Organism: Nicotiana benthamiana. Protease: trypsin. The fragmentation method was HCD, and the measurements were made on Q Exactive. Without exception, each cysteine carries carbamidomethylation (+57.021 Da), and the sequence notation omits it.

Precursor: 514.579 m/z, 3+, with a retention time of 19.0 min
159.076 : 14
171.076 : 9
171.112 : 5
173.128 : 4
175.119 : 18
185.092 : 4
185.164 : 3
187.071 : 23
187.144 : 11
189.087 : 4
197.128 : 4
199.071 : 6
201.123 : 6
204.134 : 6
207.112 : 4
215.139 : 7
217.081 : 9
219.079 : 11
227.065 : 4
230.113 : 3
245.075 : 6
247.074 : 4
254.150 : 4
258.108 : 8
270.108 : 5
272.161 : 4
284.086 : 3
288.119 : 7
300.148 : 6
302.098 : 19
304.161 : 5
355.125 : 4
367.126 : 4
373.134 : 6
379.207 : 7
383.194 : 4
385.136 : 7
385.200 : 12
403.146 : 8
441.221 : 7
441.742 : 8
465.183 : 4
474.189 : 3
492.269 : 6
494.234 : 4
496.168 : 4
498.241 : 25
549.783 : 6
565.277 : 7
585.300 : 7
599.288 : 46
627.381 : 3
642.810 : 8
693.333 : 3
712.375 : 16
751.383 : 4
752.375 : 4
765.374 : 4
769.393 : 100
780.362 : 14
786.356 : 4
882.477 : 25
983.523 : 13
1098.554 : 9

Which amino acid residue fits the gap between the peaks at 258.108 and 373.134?
That is a gap of 115.026, so it matches aspartate (D) (residue mass 115.027).

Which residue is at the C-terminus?
That is arginine (R).

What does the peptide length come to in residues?
Peptide length = 15 residues.

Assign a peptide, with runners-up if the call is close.
AGEDADTLGLTGHER
Confidence: 0.99
Runners-up: -

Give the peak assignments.
769.39 = y7 | 599.29 = y5 | 498.24 = y4 | 882.48 = y8 | 187.07 = internal GE | 302.10 = internal GED | 175.12 = y1 | 712.38 = y6 | 159.08 = internal TG | 983.52 = y9 | 385.20 = y7²⁺ | 187.14 = internal TL-CO | 1098.55 = y10 | 217.08 = internal DT | 441.74 = y8²⁺ | 403.15 = internal DADT | 642.81 = y12²⁺ | 258.11 = b3 | 585.30 = y11²⁺ | 215.14 = internal TL | 288.12 = internal ADT | 441.22 = y3 | 245.08 = internal ED | 373.13 = b4 | 492.27 = y9²⁺ | 300.15 = y5²⁺ | 199.07 = internal DT-H2O | 549.78 = y10²⁺ | 304.16 = y2 | 171.11 = internal LG | 270.11 = internal ADT-H2O | 752.38 = y7-NH3 | 254.15 = internal TLG-H2O | 227.07 = internal ED-H2O | 189.09 = internal DT-CO | 197.13 = internal TL-H2O | 272.16 = internal TLG | 751.38 = y7-H2O | 355.13 = b4-H2O | 284.09 = internal GED-H2O | 230.11 = a3
Apparently also in the isolation window: DMSQADFGR, 2+, precursor 513.72. Ions: 247.07 = b2 | 379.21 = y3 | 494.23 = y4 | 693.33 = y6 | 780.36 = y7